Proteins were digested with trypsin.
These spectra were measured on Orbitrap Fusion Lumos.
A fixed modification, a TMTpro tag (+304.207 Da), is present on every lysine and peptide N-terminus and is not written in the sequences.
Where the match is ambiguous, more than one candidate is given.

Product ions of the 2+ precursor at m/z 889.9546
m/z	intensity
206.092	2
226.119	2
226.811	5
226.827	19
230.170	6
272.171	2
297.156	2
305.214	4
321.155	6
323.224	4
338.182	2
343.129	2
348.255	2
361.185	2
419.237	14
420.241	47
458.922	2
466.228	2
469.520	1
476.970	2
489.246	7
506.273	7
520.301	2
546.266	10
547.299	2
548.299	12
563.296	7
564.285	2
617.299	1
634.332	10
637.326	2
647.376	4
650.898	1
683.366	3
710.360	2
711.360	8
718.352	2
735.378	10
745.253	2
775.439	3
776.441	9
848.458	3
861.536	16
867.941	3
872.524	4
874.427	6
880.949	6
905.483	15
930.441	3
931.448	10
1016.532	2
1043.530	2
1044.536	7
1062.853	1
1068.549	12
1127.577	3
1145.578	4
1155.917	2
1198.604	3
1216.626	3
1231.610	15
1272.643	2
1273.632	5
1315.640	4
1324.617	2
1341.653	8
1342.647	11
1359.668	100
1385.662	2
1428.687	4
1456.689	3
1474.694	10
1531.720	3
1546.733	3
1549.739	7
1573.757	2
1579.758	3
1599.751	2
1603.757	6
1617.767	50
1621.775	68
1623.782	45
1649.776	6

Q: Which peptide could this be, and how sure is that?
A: N[Deamidated]QYYGITAGPAYR
Confidence in the match: firm, 99%
Other possibilities: none

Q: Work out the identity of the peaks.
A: 338.182 y2, 506.273 y4, 563.296 y5, 634.332 y6, 735.378 y7, 848.458 y8, 905.483 y9, 1068.549 y10, 1231.610 y11, 1359.668 y12, 420.241 b1, 548.299 b2, 711.360 b3, 874.427 b4, 931.448 b5, 1044.536 b6, 1145.578 b7, 1216.626 b8, 1273.632 b9, 321.155 y2-17, 489.246 y4-17, 546.266 y5-17, 617.299 y6-17, 718.352 y7-17, 1341.653 y12-18, 1342.647 y12-17, 1127.577 b7-18, 1198.604 b8-18, 520.301 a2, 683.366 a3, 1016.532 a6, 880.949 parent-18^2, 226.119 internal-AGP, 297.156 internal-AGPA, 305.214 whole tag

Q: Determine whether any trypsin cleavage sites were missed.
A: It has none.

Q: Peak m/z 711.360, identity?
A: The signal at m/z 711.360 is annotated b3: the first 3 residues (NQY), charge 1+.

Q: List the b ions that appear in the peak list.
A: b1, b2, b3, b4, b5, b6, b7, b8 and b9.